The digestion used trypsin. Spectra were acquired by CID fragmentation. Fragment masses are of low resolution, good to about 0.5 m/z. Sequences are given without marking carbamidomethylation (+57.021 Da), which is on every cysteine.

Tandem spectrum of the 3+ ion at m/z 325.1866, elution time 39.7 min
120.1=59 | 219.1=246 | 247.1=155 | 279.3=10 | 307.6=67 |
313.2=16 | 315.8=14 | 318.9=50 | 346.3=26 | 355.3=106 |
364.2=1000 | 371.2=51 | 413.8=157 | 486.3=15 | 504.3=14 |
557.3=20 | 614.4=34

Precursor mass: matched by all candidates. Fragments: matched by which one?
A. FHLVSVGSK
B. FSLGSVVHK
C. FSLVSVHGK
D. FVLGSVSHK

D, which is FVLGSVSHK.

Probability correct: 0.99
Assigned peaks: 219.1 -> a2, 247.1 -> b2, 307.6 -> y6++, 355.3 -> y7-H2O++, 364.2 -> y7++, 371.2 -> y3, 413.8 -> y8++, 504.3 -> b5, 557.3 -> y5, 614.4 -> y6